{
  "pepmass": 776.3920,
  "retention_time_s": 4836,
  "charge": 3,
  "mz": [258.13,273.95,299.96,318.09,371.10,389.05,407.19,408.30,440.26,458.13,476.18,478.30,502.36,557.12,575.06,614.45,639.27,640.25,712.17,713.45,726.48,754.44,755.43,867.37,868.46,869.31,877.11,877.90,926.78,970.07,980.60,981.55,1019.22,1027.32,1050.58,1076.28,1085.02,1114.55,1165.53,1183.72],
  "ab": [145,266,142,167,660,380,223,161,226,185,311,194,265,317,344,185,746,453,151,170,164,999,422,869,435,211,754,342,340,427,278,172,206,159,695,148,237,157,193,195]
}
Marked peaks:
  502.36 y4
  639.27 y5
  754.44 y6
  867.37 y7
  980.60 y8
  877.11 y15^2+
  926.78 y16^2+
  1085.02 y19^2+
  273.95 b3
  476.18 b5
  575.06 b6
  258.13 y2-NH3
  458.13 b5-H2O
  557.12 b6-H2O
  371.10 y3-H2O or b4-H2O
  389.05 y3 or b4
  970.07 y17^2+ or b18^2+
  1027.32 b19^2+ or y18^2+
  755.43 y6 iso1
  868.46 y7 iso1
  981.55 y8 iso1
Top hit: SADDSVSAQEKQTLIDHLNQK
How sure: confident, 99%
Could also be: none in contention
Error: +6.0 ppm; Intensity explained: 67%; Bonds covered: 9 of 20; Species: Escherichia coli; Residues the ladder does not order: S1-A2, D4-S5, S7-T13, L18-K21

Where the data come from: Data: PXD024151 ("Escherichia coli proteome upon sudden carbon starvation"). The sample under study is from Escherichia coli. Sample conditions: material: cells. The proteins had been digested by trypsin. These are CID spectra acquired on LTQ Orbitrap Elite. Low-resolution MS/MS; allow 0.5 m/z on fragment masses.